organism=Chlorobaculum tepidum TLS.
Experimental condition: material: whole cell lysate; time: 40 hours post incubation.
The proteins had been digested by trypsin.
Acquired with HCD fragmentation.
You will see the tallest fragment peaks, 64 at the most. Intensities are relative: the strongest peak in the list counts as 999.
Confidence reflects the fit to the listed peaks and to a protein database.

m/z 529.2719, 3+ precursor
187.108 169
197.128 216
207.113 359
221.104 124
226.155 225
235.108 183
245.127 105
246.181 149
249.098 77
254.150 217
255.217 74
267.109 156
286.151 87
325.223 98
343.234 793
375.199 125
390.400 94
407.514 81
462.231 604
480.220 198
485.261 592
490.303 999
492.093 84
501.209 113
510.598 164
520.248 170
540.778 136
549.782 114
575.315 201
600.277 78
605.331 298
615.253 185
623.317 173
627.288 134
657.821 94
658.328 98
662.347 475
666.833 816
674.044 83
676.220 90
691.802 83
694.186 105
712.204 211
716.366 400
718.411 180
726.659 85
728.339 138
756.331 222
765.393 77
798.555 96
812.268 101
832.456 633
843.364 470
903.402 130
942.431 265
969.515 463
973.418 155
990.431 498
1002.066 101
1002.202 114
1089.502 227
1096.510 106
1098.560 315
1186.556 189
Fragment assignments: y(2) at 246.18; y(3) at 343.23; y(4) at 490.30; y(5) at 605.33; y(6) at 718.41; y(7) at 832.46; y(8) at 969.52; y(8)(2+) at 485.26; y(9) at 1098.56; y(9)(2+) at 549.78; y(10)(2+) at 623.32; y(11)(2+) at 666.83; y(12)(2+) at 716.37; b(3) at 254.15; b(10) at 1096.51; y(3)-H2O at 325.22; y(9)-H2O(2+) at 540.78; a(3) at 226.16; int VS at 187.11; int PV at 197.13; int SF-CO at 207.11; int SF at 235.11; int FP at 245.13; int EH-H2O at 249.10; int EH at 267.11; int HNLD at 480.22; int SFEH at 501.21
Potential peptides:
1. GPVSFEHNLDFPVK: very strong, 99%
Modifications: none
Bonds covered: 11 of 13
Measured neutral mass: 1584.794 Da